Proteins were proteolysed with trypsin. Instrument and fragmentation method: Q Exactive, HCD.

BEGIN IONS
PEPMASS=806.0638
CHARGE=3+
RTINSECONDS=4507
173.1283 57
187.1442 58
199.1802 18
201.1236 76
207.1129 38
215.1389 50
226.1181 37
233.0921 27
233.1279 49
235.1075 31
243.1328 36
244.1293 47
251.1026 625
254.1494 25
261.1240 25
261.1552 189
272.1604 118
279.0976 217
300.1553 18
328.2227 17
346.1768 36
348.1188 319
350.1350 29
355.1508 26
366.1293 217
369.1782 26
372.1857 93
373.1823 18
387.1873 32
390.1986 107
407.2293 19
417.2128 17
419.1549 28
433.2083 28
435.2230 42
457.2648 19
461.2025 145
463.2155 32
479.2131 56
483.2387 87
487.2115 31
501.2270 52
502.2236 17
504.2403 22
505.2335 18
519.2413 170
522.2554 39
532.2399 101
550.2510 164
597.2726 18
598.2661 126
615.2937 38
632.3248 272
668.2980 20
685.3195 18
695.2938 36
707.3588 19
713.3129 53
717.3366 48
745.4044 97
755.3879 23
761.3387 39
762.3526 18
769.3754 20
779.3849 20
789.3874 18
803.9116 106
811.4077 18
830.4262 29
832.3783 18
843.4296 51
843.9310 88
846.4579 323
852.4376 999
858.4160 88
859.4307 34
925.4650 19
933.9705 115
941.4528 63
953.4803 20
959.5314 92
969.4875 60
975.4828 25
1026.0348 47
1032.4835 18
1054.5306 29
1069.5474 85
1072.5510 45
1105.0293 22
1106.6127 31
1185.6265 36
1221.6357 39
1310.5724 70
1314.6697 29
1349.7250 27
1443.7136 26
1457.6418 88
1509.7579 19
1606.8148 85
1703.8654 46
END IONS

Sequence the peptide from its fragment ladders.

The precursor sits at m/z 806.0638 with charge 3+, so the neutral mass is 2415.170 Da.

y ladder as read from the C-terminus, with water plus a proton (19.018) as the base:
y2 261.1552: +242.1374 = maybe E + L/I, or K + N; order not shown
y3 390.1986: +129.0434 = E
y4 519.2413: +129.0427 = E
y5 632.3248: +113.0835 = L/I
y6 745.4044: +113.0796 = L/I
y7 846.4579: +101.0535 = T
y9 1106.6127: +260.1548 = maybe F + L/I; order not shown
y10 1221.6357: +115.0230 = D
y11 1349.7250: +128.0893 = K
y12 1509.7579: +160.0329 = C(+57.02)
y13 1606.8148: +97.0569 = P
y14 1703.8654: +97.0506 = P
Mass difference, last y ion to MH+: 712.31 = a gap, left open

Series: b; read from: N-terminus; start: a proton (1.007):
b2 279.0976: +278.0903 = maybe D + Y, or F + M, or M + M(+15.99); order not shown
b3 366.1293: +87.0317 = S
b4 479.2131: +113.0838 = L/I
b5 550.2510: +71.0379 = A
b6 713.3129: +163.0619 = Y
b ion 1310.5724: +597.2595 = a gap, left open
b ion 1457.6418: +147.0694 = F

Across the two ladders, b 1457.6418 to the complement of y 846.4579: 113.08 = L/I

From these steps alone: [gap 278.0903]SLAYPPC(cam)KDFLTLLEE[gap 242.1374]. Any L could be I.

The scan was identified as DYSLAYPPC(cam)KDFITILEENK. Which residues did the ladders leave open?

278.0903: DY, 278.090 by calculation
242.1374: NK, 242.138 by calculation
The peptide's calculated mass is 2415.167 Da.

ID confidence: 99%
Annotated peaks: y2 = 261.1552 | y3 = 390.1986 | y4 = 519.2413 | y5 = 632.3248 | y6 = 745.4044 | y7 = 846.4579 | y9 = 1106.6127 | y10 = 1221.6357 | y11 = 1349.7250 | y12 = 1509.7579 | y12++ = 755.3879 | y13 = 1606.8148 | y13++ = 803.9116 | y14 = 1703.8654 | y14++ = 852.4376 | y15++ = 933.9705 | y16++ = 969.4875 | y17++ = 1026.0348 | y18++ = 1069.5474 | b2 = 279.0976 | b3 = 366.1293 | b4 = 479.2131 | b5 = 550.2510 | b6 = 713.3129 | b11 = 1310.5724 | b12 = 1457.6418 | y2-NH3 = 244.1293 | y3-H2O = 372.1857 | y4-H2O = 501.2270 | y5-NH3 = 615.2937 | y14-H2O++ = 843.4296 | y14-NH3++ = 843.9310 | b3-H2O = 348.1188 | b4-H2O = 461.2025 | b5-H2O = 532.2399 | a2 = 251.1026 | a5 = 522.2554 | a6 = 685.3195 | int. SL-CO = 173.1283 | int. IT-CO = 187.1442 | int. SL = 201.1236 | int. AY-CO = 207.1129 | int. IT = 215.1389 | int. YP-CO = 233.1279 | int. AY = 235.1075 | int. LE = 243.1328 | int. SLA-H2O = 254.1494 | int. YP = 261.1240 | int. SLA = 272.1604 | int. ITI = 328.2227 | int. YSLA = 435.2230 | int. TILE = 457.2648 | int. PPC(cam)K = 483.2387 | int. PPC(cam)KD = 598.2661